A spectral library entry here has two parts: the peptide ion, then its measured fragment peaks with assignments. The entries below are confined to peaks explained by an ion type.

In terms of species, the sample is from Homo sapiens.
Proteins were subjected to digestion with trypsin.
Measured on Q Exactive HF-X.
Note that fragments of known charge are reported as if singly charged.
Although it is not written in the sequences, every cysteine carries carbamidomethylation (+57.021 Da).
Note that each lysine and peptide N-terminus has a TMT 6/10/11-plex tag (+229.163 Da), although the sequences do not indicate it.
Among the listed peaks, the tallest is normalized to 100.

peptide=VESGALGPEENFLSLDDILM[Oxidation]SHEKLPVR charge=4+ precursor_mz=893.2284
2194.250 : 11% y17-64
2111.181 : 14% y16
2047.185 : 32% y16-64
1998.098 : 28% y15
1934.099 : 50% y15-64
1847.067 : 16% y14-64
1797.980 : 9% y13
1733.979 : 23% y13-64
1682.948 : 11% y12
1618.954 : 19% y12-64
1503.927 : 19% y11-64
1459.733 : 19% b12
1390.842 : 14% y10-64
1277.757 : 21% y9-64
1194.720 : 21% y8
1107.688 : 15% y7
1069.578 : 14% b9
843.481 : 95% b7
841.585 : 10% y5
786.459 : 80% b6
758.464 : 10% a6
673.374 : 100% b5
645.379 : 25% a5
602.337 : 29% b4
470.190 : 13% int. PEEN
458.282 : 15% b2
413.170 : 14% int. GPEE
371.242 : 21% y3
356.147 : 21% int. PEE
329.238 : 15% b1
284.128 : 27% int. GPE
267.109 : 11% int. HE
230.171 : 78% tag ion
227.103 : 34% int. PE
201.124 : 13% int. LS
199.108 : 16% int. PE-28
197.129 : 9% int. PV
175.120 : 24% y1
155.082 : 21% int. GP
120.081 : 58% immonium F
110.072 : 64% immonium H
102.055 : 9% immonium E
Confidence: very high

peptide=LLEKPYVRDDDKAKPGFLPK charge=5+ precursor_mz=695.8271
2890.721 : 43% y17
2742.640 : 6% b16
2588.564 : 9% b14
2533.481 : 9% y16
1903.167 : 13% y11
1803.010 : 33% b11
1788.140 : 21% y10
1687.983 : 25% b10
1673.112 : 28% y9
1572.955 : 15% b9
942.641 : 11% b4
887.558 : 15% y6
586.414 : 7% y3
585.382 : 8% b3
473.330 : 71% y2
376.277 : 20% y1
343.255 : 13% b1
315.260 : 7% a1
237.168 : 6% y2(2+)
230.171 : 100% tag ion
136.076 : 10% immonium Y
120.081 : 12% immonium F
Confidence: very high

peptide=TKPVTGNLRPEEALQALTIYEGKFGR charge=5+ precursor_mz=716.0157
3401.921 : 16% b25
3245.852 : 11% y25
2888.594 : 35% y24
2692.480 : 9% y22
2378.388 : 10% b18
2360.378 : 21% b18-18
2277.340 : 13% b17
2164.255 : 70% b16
2151.172 : 14% y17
2093.219 : 100% b15
2065.223 : 15% a15
1965.160 : 51% b14
1937.173 : 7% a14
1852.075 : 36% b13
1781.038 : 22% b12
1753.043 : 8% a12
1724.980 : 10% y13
1651.994 : 7% b11
1611.910 : 9% y12
1483.854 : 29% y11
1425.897 : 18% b9
1408.873 : 22% b9-17
1299.729 : 24% y9
1269.793 : 8% b8
1198.682 : 15% y8
1156.713 : 21% b7
1085.597 : 26% y7
922.534 : 10% y6
884.599 : 10% b4
856.605 : 6% a4
793.490 : 39% y5
712.819 : 8% precursor-17(5+)+i
712.616 : 8% precursor-17(5+)
688.477 : 28% b2
660.482 : 22% a2
356.146 : 6% int. PEE
331.219 : 7% b1
230.171 : 57% tag ion
175.119 : 10% y1
136.076 : 13% immonium Y
101.071 : 11% immonium Q
Confidence: very high